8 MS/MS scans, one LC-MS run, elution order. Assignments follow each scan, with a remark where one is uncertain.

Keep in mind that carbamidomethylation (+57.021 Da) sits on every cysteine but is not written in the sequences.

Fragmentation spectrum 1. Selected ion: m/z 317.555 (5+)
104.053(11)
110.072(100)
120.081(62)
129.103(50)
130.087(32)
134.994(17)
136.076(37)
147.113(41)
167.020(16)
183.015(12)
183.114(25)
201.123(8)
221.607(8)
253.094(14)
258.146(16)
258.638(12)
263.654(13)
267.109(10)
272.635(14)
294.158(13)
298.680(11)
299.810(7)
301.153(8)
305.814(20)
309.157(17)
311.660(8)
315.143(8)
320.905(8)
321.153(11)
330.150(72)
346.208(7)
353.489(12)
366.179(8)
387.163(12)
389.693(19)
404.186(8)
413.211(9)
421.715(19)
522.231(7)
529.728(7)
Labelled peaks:
147.11  y1
413.21  y3
263.65  y4^2+
389.69  y6^2+
309.16  y7^3+
272.64  b4^2+
330.15  b5^2+
315.14  b7^3+
529.73  b8^2+
353.49  b8^3+
129.10  y1-18
130.09  y1-17
258.15  y2-18
253.09  internal-HD
267.11  internal-HE
366.18  internal-HDL
522.23  internal-RYSD
110.07  Imm-H
120.08  Imm-F
136.08  Imm-Y
Peptide: HRYSDFHDLHEK (0.99)

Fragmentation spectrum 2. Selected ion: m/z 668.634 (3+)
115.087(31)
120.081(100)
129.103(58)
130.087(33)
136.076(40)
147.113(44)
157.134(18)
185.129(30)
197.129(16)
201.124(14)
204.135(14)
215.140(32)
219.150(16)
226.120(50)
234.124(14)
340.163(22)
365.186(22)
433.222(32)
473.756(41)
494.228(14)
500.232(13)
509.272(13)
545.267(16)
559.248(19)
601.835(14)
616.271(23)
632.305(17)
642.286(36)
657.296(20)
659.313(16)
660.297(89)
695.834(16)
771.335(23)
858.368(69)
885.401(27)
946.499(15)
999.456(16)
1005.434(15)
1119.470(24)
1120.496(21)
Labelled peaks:
147.11  y1
365.19  y3
494.23  y4
657.30  y5
771.34  y6
858.37  y7
1005.43  y8
1119.47  y9
559.25  b5
660.30  b6
885.40  b8
999.46  b9
500.23  b9^2+
129.10  y1-18
130.09  y1-17
642.29  b6-18
632.31  a6
226.12  internal-PQ
340.16  internal-PQN
120.08  Imm-F
136.08  Imm-Y
Peptide: DN(deam)RTATPQNFSNYESMK (0.99)

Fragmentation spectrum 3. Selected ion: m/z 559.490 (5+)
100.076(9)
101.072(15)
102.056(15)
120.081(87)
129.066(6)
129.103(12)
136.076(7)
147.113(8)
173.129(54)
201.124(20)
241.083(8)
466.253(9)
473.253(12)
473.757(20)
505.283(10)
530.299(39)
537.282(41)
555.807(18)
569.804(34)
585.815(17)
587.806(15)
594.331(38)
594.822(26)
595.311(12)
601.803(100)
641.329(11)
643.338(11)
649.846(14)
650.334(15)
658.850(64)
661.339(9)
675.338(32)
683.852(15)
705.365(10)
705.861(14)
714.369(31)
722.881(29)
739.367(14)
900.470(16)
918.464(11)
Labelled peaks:
147.11  y1
473.76  y8^2+
530.30  y9^2+
594.33  y10^2+
658.85  y11^2+
722.88  y12^2+
473.25  b8^2+
537.28  b9^2+
601.80  b10^2+
675.34  b11^2+
739.37  b12^2+
129.10  y1-18
201.12  y2-17
585.82  y10-17^2+
649.85  y11-18^2+
650.33  y11-17^2+
714.37  y12-17^2+
101.07  Imm-Q
102.06  Imm-E
120.08  Imm-F
Peptide: GM(ox)RIVRSEQEFQEQLESARREAK (0.90)

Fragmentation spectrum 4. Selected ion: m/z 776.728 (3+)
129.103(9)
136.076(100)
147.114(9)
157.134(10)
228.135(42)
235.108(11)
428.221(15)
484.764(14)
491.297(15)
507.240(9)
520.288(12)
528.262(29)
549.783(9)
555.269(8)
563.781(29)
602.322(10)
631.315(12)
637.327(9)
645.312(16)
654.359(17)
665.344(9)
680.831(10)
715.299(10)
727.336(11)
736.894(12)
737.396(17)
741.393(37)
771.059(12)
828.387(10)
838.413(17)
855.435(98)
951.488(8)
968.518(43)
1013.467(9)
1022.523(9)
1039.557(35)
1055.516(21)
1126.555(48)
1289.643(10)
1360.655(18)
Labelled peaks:
147.11  y1
491.30  y4
654.36  y5
741.39  y6
855.44  y7
428.22  y7^2+
968.52  y8
484.76  y8^2+
1039.56  y9
520.29  y9^2+
637.33  y11^2+
228.14  b2
1055.52  b9
528.26  b9^2+
1126.56  b10
563.78  b10^2+
645.31  b11^2+
1360.66  b12
680.83  b12^2+
129.10  y1-18
838.41  y7-17
951.49  y8-17
1022.52  y9-17
555.27  b10-17^2+
771.06  prec-17^3+
235.11  internal-AY
136.08  Imm-Y
Peptide: LNIARN(deam)EQDAYAINSYTRSK (0.65); alternatively LNIARNEQ(deam)DAYAINSYTRSK (0.30)

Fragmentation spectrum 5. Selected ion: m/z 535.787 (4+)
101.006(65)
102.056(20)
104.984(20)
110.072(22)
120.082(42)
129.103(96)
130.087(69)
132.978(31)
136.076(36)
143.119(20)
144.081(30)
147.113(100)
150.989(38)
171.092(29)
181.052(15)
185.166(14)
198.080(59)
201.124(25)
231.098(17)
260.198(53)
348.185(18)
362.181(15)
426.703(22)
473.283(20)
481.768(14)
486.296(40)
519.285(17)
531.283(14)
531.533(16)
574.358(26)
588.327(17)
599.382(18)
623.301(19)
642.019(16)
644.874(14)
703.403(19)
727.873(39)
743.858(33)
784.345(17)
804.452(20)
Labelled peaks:
147.11  y1
260.20  y2
473.28  y8^2+
588.33  y10^2+
644.87  y11^2+
642.02  y16^3+
481.77  y16^4+
362.18  b6^2+
426.70  b7^2+
129.10  y1-18
130.09  y1-17
519.29  y4-17
531.28  prec-18^4+
531.53  prec-17^4+
102.06  Imm-E
110.07  Imm-H
120.08  Imm-F
Peptide: TDHRNVELTEVGPRFELK (0.90)

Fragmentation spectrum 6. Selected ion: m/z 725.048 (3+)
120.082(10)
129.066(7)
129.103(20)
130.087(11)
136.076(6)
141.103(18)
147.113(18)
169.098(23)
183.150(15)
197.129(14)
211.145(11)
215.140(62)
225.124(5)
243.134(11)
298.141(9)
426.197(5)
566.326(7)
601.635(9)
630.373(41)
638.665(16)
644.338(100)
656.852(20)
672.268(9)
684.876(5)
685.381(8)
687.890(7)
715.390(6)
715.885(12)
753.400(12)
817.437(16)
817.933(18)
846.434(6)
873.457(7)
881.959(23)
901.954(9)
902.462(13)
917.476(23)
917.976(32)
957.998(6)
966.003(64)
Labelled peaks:
147.11  y1
630.37  y10^2+
687.89  y11^2+
753.40  y12^2+
817.44  y13^2+
881.96  y14^2+
917.48  y15^2+
966.00  y16^2+
644.34  y16^3+
243.13  b2
129.10  y1-18
130.09  y1-17
225.12  b2-18
215.14  a2
141.10  internal-PA-28
169.10  internal-PA
183.15  internal-IP-28
211.15  internal-IP
298.14  internal-PAE
426.20  internal-PAEQ
672.27  internal-PAEQMD
120.08  Imm-F
817.93  y13^2+ isotope
917.98  y15^2+ isotope
Peptide: EIPAEQMDFRANLQRQVK (0.90)

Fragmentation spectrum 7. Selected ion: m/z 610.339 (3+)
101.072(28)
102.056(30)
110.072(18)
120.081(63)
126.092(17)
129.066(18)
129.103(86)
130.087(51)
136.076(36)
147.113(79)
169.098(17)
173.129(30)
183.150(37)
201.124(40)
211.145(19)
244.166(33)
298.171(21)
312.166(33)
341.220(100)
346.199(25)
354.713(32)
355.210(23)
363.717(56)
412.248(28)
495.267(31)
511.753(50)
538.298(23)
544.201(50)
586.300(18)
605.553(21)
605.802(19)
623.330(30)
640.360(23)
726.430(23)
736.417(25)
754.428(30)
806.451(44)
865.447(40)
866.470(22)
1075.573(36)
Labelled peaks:
147.11  y1
865.45  y7
1075.57  y9
538.30  y9^2+
754.43  b6
129.10  y1-18
130.09  y1-17
495.27  b4-18
623.33  b5-18
312.17  b5-18^2+
736.42  b6-18
726.43  a6
101.07  Imm-Q
102.06  Imm-E
120.08  Imm-F
Peptide: (ac)-EGKRQIPLNEQFLSK (0.60)

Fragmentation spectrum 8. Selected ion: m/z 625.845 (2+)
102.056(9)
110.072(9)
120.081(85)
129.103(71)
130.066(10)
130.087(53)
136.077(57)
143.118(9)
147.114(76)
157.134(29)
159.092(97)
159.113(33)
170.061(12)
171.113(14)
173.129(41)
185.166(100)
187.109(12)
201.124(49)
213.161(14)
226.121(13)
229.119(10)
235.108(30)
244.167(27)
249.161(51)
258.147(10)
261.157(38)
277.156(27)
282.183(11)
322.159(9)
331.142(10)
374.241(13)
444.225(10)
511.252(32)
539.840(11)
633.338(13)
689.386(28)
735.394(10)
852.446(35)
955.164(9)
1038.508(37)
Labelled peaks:
147.11  y1
261.16  y2
374.24  y3
689.39  y6
852.45  y7
213.16  b2
129.10  y1-18
130.09  y1-17
511.25  y8-17^2+
185.17  a2
173.13  internal-TV-28
201.12  internal-TV
136.08  Imm-Y
159.09  Imm-W
Peptide: VLWYN(deam)TVLNK (0.99)

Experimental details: Derived from Homo sapiens. Proteins analysed by LC-MS/MS on a Q Exactive. Sample details: method: Q Exactive, LC-MS/MS. Digestion was done with trypsin. Fragmentation was done with HCD.